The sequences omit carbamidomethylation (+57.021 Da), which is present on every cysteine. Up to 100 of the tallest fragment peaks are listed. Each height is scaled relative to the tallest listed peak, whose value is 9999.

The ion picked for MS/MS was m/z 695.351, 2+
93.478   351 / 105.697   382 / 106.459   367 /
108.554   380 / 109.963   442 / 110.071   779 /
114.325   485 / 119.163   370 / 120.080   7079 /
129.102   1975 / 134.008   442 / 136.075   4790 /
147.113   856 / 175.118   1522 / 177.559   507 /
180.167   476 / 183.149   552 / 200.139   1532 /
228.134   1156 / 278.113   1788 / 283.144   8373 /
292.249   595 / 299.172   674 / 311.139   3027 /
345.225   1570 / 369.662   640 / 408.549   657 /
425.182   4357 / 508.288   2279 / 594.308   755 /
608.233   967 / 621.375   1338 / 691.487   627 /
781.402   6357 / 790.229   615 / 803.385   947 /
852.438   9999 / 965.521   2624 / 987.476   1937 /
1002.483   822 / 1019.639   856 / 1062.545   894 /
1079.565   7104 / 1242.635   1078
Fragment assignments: 120.080 immonium F; 136.075 immonium Y; 175.118 y1; 200.139 NL-CO internal; 228.134 NL internal; 278.113 YN internal; 283.144 a2; 299.172 NLA internal; 311.139 b2; 345.225 y3; 425.182 b3; 508.288 y4; 621.375 y5; 781.402 y6; 852.438 y7; 965.521 y8; 1062.545 y9-NH3; 1079.565 y9; 1242.635 y10
Sequences that fit:
* FYNLACLYAVR: 0.99
Mods: only the fixed ones | Elemental formula: C65H96N16O16S | Backbone bonds with an ion: 9 of 10 | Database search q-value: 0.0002 | Specificity: one end was not made by the enzyme

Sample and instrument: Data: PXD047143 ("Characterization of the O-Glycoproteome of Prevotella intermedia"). Origin (species): Prevotella intermedia ATCC 25611 = DSM 20706. Experimental condition: strain: ATCC 25611. Proteins were digested with trypsin. The peptides were measured on Orbitrap Fusion Lumos.